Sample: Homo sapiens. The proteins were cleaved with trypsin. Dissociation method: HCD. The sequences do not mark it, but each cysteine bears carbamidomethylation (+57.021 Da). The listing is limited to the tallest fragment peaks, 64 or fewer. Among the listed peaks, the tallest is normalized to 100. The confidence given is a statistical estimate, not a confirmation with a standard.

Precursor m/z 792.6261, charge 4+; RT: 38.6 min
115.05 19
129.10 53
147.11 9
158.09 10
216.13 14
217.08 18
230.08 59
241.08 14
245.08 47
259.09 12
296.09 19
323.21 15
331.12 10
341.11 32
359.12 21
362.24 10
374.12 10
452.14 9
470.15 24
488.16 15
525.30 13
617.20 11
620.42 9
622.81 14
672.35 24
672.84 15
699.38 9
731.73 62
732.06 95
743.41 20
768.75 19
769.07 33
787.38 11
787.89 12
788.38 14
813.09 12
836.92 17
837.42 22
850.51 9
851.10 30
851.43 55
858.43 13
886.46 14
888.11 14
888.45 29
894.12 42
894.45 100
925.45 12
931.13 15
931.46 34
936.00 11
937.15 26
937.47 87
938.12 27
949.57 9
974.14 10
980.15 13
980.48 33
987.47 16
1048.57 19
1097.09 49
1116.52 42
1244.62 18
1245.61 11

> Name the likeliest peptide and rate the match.
GGDEEENDEPPKVVVTEVKEEDAFYSKK
Est. probability: 0.99

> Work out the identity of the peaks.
{"115.05": "b2", "129.10": "y1-H2O", "147.11": "y1", "216.13": "int. SK", "217.08": "int. DE-CO", "230.08": "b3", "241.08": "int. EE-H2O", "245.08": "int. DE", "259.09": "int. EE", "323.21": "int. PPK", "331.12": "a4", "341.11": "b4-H2O", "359.12": "b4", "362.24": "y3", "374.12": "int. DEE", "470.15": "b5-H2O", "488.16": "b5", "525.30": "y4", "617.20": "b6", "622.81": "y10(2+)", "672.35": "y11(2+)", "699.38": "y18(3+)", "731.73": "y19(3+)", "732.06": "y19(3+) isotope", "743.41": "y6", "787.38": "y13(2+)", "813.09": "y21(3+)", "836.92": "y14(2+)", "851.10": "y22(3+)", "851.43": "y22(3+) isotope", "858.43": "y7", "886.46": "y15(2+)", "894.12": "y23(3+)", "894.45": "y23(3+) isotope", "936.00": "y16(2+)", "980.15": "y25(3+)", "980.48": "y25(3+) isotope", "987.47": "y8", "1048.57": "y18(2+)", "1097.09": "y19(2+)", "1116.52": "y9", "1244.62": "y10"}

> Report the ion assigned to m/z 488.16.
What appears at m/z 488.16 is b5, namely the first 5 residues (GGDEE), charge 1+.